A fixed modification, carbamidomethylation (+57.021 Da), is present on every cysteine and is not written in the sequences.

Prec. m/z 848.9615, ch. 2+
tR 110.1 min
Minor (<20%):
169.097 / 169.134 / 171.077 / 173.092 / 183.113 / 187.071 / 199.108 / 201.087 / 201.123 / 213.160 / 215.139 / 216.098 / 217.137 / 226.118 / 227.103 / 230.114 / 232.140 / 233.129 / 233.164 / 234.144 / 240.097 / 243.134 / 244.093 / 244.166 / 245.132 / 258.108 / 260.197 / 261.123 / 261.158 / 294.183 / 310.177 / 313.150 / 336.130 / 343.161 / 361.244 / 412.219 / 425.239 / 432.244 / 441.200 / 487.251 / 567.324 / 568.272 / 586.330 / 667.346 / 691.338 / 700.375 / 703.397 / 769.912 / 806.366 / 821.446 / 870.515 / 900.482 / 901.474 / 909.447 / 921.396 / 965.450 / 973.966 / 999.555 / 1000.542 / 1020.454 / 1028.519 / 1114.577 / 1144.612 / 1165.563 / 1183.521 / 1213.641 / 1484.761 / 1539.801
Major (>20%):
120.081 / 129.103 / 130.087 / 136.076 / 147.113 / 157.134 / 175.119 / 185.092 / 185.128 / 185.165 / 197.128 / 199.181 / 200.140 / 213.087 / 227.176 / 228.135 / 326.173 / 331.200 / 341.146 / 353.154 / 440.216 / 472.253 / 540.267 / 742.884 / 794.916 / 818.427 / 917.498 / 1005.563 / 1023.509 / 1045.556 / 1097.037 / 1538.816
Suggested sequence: IVPDQVQVDAAEATLK (secure)
Theoretical neutral mass: 1695.9043 Da
Intensity explained: 21%
Cleavages seen: 10 of 15
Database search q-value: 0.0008
Protein match: BAR domain-containing protein (CELE_Y106G6A.4, G5EF57)
Position in protein: 142-157
Taxon: Caenorhabditis elegans
Order not fixed by the main ion series: I1-V2, P3-D4, A10-A13
Peak assignments: 147.113 is y1; 129.103 is y1-H2O; 1045.556 is y10; 185.165 is a2; 917.498 is y9; 818.427 is y8; 130.087 is y1-NH3; 742.884 is y14^2; 1144.612 is y11; 1484.761 is y14; 1028.519 is y10-NH3; 260.197 is y2; 703.397 is y7; 213.160 is b2; 361.244 is y3; 425.239 is b4
Likely co-fragmented peptide: LANSEYVDDWCIGR (2+, m/z 849.38): 175.119 is y1; 185.128 is b2; 232.140 is y2; 691.338 is y5; 806.366 is y6; 1020.454 is y8; 1183.521 is y9

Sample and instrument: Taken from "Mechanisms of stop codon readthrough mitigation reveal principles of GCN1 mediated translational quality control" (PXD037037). The study's record names Caenorhabditis elegans and Homo sapiens. Digestion of the proteins employed trypsin. Acquired on Q Exactive HF with HCD.